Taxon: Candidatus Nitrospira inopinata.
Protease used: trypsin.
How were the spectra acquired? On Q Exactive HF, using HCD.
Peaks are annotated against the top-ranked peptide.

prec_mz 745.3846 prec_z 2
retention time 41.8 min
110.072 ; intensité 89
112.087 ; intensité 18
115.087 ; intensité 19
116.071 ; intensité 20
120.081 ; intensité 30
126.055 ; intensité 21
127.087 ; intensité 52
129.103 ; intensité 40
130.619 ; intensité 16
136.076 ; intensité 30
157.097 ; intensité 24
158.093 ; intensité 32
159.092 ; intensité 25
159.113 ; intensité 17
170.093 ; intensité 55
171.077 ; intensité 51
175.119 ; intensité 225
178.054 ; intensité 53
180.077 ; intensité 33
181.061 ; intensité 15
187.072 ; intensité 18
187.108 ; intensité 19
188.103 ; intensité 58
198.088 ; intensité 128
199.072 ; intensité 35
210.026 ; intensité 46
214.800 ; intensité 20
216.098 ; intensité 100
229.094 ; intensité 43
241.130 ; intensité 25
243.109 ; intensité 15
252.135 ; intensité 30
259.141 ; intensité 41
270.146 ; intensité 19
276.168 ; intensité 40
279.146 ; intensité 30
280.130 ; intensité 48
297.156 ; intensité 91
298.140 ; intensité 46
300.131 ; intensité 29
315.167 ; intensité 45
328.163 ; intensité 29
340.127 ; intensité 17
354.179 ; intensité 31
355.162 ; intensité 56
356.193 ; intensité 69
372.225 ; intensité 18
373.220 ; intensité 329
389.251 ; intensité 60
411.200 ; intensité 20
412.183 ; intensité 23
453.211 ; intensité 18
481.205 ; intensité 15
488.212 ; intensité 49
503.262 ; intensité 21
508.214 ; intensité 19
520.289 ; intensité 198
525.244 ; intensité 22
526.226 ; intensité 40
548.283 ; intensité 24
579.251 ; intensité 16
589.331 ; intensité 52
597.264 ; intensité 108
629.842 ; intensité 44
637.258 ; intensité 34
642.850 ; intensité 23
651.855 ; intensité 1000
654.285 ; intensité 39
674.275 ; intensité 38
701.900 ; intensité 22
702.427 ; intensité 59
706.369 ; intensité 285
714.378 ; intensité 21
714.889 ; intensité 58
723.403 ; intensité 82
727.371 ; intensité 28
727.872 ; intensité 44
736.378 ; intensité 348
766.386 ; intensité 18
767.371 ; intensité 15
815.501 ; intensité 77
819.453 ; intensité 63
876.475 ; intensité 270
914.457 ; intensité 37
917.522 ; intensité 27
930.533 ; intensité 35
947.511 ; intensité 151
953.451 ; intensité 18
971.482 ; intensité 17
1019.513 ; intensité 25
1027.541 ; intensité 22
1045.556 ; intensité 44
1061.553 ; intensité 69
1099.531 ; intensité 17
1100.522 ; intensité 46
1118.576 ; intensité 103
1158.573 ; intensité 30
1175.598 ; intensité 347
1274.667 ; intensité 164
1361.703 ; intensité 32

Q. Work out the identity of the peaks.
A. imm(R-NH3) = 112.087 | imm(F) = 120.081 | internal VG-CO = 129.103 | internal VG = 157.097 | y1-NH3 = 158.093 | imm(W) = 159.092 | internal SV-CO = 159.113 | y1 = 175.119 | internal SV = 187.108 | a2 = 188.103 | b2-H2O = 198.088 | b2-NH3 = 199.072 | b2 = 216.098 | internal GGN = 229.094 | internal GNA = 243.109 | y2-NH3 = 259.141 | y2 = 276.168 | b3-H2O = 297.156 | b3-NH3 = 298.140 | internal GGNA = 300.131 | b3 = 315.167 | internal VGGN = 328.163 | b4-H2O = 354.179 | b4-NH3 = 355.162 | y3-NH3 = 356.193 | y3 = 373.220 | b5-H2O = 411.200 | b5-NH3 = 412.183 | y4-NH3 = 503.262 | y4 = 520.289 | b6-H2O = 525.244 | b6-NH3 = 526.226 | b7-NH3 = 597.264 | b8-NH3 = 654.285 | y5 = 706.369 | precursor-H2O++ = 736.378 | b9-H2O = 766.386 | b9-NH3 = 767.371 | y6 = 819.453 | y7 = 876.475 | y8 = 947.511 | b10-NH3 = 953.451 | y9 = 1061.553 | b11-H2O = 1099.531 | b11-NH3 = 1100.522 | y10 = 1118.576 | y11-NH3 = 1158.573 | y11 = 1175.598 | y12 = 1274.667 | y13 = 1361.703

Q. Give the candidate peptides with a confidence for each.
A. QSVGGNAGIWFPTR [0.99]

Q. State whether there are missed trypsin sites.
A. No.

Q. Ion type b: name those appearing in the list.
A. b2 and b3.

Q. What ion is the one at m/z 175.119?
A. The ion at m/z 175.119 is y1, corresponding to the last residue (R), charge 1+.